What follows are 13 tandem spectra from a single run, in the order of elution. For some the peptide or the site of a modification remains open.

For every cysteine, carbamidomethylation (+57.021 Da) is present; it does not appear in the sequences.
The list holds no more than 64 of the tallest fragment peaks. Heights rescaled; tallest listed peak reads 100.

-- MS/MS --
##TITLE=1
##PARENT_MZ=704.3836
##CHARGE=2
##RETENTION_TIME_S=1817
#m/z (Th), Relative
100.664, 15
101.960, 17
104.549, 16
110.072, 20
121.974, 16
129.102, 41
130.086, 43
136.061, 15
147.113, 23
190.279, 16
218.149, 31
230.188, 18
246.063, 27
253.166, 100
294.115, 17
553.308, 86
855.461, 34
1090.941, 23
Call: LRPGEPPTVENAK
Assignment confidence: fairly high, 90%
Competing matches: none in contention
Precursor error: +0.6 ppm
Ion assignments:
* 129.10 = y1-H2O
* 130.09 = y1-NH3
* 147.11 = y1
* 218.15 = y2
* 253.17 = b2-NH3
* 553.31 = b5
* 855.46 = y8

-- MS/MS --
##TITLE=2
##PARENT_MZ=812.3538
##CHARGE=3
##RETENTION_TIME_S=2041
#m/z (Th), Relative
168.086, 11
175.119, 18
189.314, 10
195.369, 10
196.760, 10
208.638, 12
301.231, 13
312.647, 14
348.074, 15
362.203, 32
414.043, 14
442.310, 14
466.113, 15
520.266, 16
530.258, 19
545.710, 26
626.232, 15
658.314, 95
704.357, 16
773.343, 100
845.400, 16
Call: unassigned

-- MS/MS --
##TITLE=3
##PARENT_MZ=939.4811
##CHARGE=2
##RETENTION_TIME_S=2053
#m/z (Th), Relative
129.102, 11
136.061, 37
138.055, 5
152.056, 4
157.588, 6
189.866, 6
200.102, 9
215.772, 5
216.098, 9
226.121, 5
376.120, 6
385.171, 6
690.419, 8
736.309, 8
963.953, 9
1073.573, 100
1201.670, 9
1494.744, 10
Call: AQQSFDKPVEVQKMSR
Assignment confidence: low, 60%
Competing matches: none in contention
Ion assignments:
* 200.10 = b2
* 216.10 = internal-QS
* 1073.57 = y9
* 1201.67 = y10

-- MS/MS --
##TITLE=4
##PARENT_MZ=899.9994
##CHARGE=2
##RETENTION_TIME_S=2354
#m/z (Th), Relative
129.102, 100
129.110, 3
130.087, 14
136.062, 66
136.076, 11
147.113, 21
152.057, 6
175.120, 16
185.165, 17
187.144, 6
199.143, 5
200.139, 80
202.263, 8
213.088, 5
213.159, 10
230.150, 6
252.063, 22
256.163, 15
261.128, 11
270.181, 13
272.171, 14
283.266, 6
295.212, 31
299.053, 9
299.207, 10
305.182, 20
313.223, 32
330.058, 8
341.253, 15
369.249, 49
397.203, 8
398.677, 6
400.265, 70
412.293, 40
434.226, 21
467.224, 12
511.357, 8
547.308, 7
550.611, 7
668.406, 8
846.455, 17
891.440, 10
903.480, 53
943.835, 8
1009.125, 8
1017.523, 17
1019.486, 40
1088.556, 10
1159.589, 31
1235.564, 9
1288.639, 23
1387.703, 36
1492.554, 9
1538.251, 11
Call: AKIVVEAANGPTTLEGTK
Assignment confidence: high, 99%
Competing matches: none in contention
Precursor error: +0.3 ppm
Ion assignments:
* 129.10 = y1-H2O
* 130.09 = y1-NH3
* 147.11 = y1
* 185.17 = internal-IV-CO
* 199.14 = internal-VV
* 200.14 = b2
* 213.16 = internal-IV
* 230.15 = y2-H2O
* 295.21 = b3-H2O
* 305.18 = y3
* 313.22 = b3
* 341.25 = internal-KIV
* 412.29 = b4
* 434.23 = y4
* 511.36 = b5
* 547.31 = y5
* 846.46 = y8
* 903.48 = y9
* 1017.52 = y10
* 1088.56 = y11
* 1159.59 = y12
* 1288.64 = y13
* 1387.70 = y14

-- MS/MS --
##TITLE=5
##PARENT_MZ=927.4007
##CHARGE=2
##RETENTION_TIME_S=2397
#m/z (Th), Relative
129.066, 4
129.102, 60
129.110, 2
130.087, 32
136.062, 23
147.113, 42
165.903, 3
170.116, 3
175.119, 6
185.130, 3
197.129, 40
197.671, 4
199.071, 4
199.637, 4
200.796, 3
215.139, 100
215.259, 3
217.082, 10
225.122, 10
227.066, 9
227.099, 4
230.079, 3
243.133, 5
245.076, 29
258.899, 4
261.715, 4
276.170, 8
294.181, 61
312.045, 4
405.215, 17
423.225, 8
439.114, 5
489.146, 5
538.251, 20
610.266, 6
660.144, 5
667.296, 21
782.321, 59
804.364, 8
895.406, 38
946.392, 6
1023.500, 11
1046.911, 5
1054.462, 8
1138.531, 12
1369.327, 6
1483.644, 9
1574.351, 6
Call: EIEDNDDKIDEDEFK
Assignment confidence: high, 99%
Competing matches: none in contention
Precursor error: +1.0 ppm
Ion assignments:
* 129.10 = y1-H2O
* 130.09 = y1-NH3
* 147.11 = y1
* 215.14 = a2
* 217.08 = internal-ED-CO
* 225.12 = b2-H2O
* 227.07 = internal-ED-H2O
* 230.08 = internal-DN
* 243.13 = b2
* 245.08 = internal-ED
* 276.17 = y2-H2O
* 294.18 = y2
* 405.22 = y3-H2O
* 423.23 = y3
* 489.15 = internal-DEDE
* 538.25 = y4
* 667.30 = y5
* 782.32 = y6
* 895.41 = y7
* 1023.50 = y8
* 1054.46 = b9-H2O
* 1138.53 = y9

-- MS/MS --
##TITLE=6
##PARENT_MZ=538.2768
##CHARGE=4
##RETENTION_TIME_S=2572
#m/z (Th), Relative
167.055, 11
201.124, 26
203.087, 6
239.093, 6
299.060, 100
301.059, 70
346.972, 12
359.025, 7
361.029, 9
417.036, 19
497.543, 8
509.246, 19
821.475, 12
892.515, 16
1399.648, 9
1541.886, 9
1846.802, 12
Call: VENGNEATESVKAAIKNGYR
Assignment confidence: low, 60%
Competing matches: none in contention
Ion assignments:
* 201.12 = a2
* 509.25 = y4
* 821.48 = y7
* 892.52 = y8

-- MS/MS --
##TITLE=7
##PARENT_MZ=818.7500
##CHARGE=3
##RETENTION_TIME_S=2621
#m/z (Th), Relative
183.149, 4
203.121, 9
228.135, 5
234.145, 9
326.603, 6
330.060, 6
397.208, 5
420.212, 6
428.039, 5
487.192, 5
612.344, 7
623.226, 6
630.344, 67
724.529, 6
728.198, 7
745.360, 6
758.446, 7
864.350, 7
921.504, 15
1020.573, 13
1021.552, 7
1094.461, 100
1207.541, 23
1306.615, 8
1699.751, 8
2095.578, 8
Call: MVYREENGDIVQVYKPIGESK
Assignment confidence: fairly high, 90%
Competing matches: none in contention
Precursor error: +0.9 ppm
Ion assignments:
* 203.12 = a2
* 228.14 = internal-VQ
* 234.15 = y2
* 397.21 = internal-PIGE
* 420.21 = y4
* 612.34 = y6-H2O
* 630.34 = y6
* 758.45 = y7
* 921.50 = y8
* 1020.57 = y9
* 1094.46 = b9
* 1207.54 = b10
* 1306.62 = b11

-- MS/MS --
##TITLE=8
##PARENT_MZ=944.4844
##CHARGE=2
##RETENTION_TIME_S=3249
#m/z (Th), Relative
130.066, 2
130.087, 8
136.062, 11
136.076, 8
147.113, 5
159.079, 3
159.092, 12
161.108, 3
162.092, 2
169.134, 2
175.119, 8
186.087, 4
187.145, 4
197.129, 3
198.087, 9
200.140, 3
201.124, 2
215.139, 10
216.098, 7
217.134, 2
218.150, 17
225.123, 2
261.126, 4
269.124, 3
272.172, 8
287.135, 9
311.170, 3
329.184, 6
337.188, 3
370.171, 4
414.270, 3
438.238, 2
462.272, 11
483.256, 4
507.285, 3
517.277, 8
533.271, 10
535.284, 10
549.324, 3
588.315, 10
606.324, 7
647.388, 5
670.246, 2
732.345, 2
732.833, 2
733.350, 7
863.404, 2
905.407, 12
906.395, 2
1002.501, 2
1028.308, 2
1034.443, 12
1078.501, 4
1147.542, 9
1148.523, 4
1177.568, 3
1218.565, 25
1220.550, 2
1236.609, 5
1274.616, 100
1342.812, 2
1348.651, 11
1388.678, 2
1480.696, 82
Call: ITGQTIPVSGAYFNYTR
Assignment confidence: fairly high, 90%
Competing matches: none in contention
Precursor error: +0.8 ppm
Ion assignments:
* 136.08 = imm Y
* 175.12 = y1
* 187.15 = a2
* 197.13 = b2-H2O
* 198.09 = internal-SGA-H2O
* 215.14 = b2
* 216.10 = internal-SGA
* 269.12 = internal-TGQ-H2O
* 287.14 = internal-TGQ
* 483.26 = b5-H2O
* 863.40 = y6
* 1078.50 = y9
* 1177.57 = y10
* 1274.62 = y11

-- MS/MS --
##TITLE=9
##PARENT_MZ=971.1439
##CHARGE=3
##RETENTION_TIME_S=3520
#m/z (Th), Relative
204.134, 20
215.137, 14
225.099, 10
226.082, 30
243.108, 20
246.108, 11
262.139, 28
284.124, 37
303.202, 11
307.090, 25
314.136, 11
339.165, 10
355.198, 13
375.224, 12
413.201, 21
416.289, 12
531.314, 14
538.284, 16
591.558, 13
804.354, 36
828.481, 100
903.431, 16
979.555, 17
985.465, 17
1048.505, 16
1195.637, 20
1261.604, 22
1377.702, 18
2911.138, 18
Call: QNPGEVCPAKWEEGGETLTPSLDLVGK
Assignment confidence: low, 60%
Competing matches: none in contention
Ion assignments:
* 204.13 = y2
* 225.10 = b2-H2O
* 226.08 = b2-NH3
* 243.11 = b2
* 284.12 = internal-PGE
* 303.20 = y3
* 413.20 = internal-PSLD
* 416.29 = y4
* 531.31 = y5
* 828.48 = y8

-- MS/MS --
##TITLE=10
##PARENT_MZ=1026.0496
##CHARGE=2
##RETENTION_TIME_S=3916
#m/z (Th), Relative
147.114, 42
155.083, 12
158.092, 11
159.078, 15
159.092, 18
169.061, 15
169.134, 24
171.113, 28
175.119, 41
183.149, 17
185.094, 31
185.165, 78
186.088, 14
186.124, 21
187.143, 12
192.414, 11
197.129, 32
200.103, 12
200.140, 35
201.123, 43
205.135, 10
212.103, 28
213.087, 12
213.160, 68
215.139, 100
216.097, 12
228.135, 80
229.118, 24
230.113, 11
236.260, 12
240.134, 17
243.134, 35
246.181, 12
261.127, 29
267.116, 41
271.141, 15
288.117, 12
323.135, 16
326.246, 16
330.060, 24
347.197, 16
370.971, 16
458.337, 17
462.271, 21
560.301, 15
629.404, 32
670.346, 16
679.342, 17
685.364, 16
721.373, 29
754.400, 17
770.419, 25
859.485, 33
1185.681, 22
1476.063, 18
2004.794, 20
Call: none found

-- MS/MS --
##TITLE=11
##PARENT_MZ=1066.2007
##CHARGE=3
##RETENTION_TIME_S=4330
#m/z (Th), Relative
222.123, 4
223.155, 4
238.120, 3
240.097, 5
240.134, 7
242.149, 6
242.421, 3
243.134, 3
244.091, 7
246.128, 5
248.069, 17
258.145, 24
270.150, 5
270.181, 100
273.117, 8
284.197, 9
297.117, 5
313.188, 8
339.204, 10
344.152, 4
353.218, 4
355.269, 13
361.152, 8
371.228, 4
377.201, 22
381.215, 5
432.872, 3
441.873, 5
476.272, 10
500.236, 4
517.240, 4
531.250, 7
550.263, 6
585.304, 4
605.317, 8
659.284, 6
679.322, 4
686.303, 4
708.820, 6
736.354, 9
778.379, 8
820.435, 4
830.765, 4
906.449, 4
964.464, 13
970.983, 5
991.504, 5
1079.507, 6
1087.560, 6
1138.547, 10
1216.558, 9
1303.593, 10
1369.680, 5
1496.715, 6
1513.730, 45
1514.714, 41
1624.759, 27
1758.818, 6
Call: VLGISCISNAAAGILDQPLSHDEVMEVTEK
Assignment confidence: fairly high, 90%
Competing matches: none in contention
Precursor error: +0.3 ppm
Ion assignments:
* 242.15 = internal-AGI
* 244.09 = internal-DQ
* 248.07 = internal-SC
* 258.15 = y2-H2O
* 270.18 = b3
* 273.12 = internal-SNA
* 284.20 = internal-LGI
* 313.19 = internal-AAGI
* 339.20 = internal-QPL
* 371.23 = internal-LGIS
* 377.20 = y3
* 476.27 = y4
* 531.25 = y9-H2O++
* 550.26 = internal-PLSHD
* 605.32 = y5
* 736.35 = y6
* 964.46 = y8
* 1079.51 = y9
* 1216.56 = y10
* 1303.59 = y11
* 1496.72 = y13-NH3
* 1513.73 = y13
* 1624.76 = y14-NH3

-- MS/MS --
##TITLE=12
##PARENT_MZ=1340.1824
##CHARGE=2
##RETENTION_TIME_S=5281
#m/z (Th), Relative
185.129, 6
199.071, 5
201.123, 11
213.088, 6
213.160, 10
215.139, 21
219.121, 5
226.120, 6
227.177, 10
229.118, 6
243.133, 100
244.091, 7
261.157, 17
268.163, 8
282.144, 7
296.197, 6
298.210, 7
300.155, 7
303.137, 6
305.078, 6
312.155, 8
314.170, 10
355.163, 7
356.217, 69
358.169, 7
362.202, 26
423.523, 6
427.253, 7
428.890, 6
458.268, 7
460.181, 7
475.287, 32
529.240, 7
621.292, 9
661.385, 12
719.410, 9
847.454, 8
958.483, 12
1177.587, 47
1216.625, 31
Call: IELIASENFVSEAVMEAQGSVLTNK
Assignment confidence: fairly high, 90%
Competing matches: none in contention
Precursor error: +1.1 ppm
Ion assignments:
* 185.13 = internal-IA
* 213.16 = internal-VL
* 215.14 = a2
* 227.18 = internal-LI
* 243.13 = b2
* 244.09 = internal-EN
* 261.16 = y2
* 282.14 = internal-EAV-H2O
* 298.21 = internal-LIA
* 300.16 = internal-EAV
* 356.22 = b3
* 362.20 = y3
* 427.25 = internal-ELIA
* 460.18 = internal-MEAQ
* 475.29 = y4
* 661.39 = y6
* 1177.59 = y11

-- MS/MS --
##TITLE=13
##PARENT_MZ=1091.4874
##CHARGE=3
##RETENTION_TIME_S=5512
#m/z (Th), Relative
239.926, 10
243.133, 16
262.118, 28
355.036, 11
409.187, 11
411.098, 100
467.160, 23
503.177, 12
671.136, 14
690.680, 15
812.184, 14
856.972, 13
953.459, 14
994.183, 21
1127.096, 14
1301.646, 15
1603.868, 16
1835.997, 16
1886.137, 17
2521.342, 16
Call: unknown

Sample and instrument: Experimental condition: organism: Bacillus sp. Proteins were proteolysed with trypsin.